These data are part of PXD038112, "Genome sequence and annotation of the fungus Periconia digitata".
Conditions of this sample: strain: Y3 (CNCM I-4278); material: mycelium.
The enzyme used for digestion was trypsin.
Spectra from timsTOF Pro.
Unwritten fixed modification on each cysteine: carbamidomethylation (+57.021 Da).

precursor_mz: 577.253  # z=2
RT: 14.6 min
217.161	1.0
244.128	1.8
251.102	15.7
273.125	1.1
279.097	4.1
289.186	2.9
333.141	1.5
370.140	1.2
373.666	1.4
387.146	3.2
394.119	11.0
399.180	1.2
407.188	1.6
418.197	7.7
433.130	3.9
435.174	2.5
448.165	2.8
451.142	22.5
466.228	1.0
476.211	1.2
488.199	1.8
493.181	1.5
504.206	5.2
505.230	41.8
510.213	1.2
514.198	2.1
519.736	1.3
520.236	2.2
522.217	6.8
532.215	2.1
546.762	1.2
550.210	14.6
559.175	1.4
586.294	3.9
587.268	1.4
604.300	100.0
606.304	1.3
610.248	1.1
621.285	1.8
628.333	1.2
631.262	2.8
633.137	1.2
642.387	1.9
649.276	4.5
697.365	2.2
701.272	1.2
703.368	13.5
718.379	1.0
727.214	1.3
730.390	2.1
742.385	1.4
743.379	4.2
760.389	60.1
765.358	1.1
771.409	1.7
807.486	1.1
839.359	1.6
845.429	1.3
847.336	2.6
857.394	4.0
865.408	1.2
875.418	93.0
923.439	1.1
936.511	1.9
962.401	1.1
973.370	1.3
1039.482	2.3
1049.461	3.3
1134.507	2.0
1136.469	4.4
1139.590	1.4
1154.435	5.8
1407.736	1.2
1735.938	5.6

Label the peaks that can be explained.
- 418.197: y3
- 505.230: y4
- 604.300: y5
- 703.368: y6
- 760.389: y7
- 875.418: y8
- 519.736: y9^2
- 279.097: b2
- 394.119: b3
- 451.142: b4
- 550.210: b5
- 649.276: b6
- 488.199: y4-NH3
- 586.294: y5-H2O
- 587.268: y5-NH3
- 742.385: y7-H2O
- 857.394: y8-H2O
- 433.130: b4-H2O
- 631.262: b6-H2O
- 847.336: b8-H2O
- 251.102: a2
- 522.217: a5
- 621.285: a6

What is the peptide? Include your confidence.
DYDGVVSENR (99%)

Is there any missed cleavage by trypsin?
No.

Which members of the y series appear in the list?
y3, y4, y5, y6, y7, y8 and y9.

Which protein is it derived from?
Sulfate adenylyltransferase (MET3, A0A9W4UIT9), residues 63 to 72.

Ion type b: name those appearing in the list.
b2, b3, b4, b5 and b6.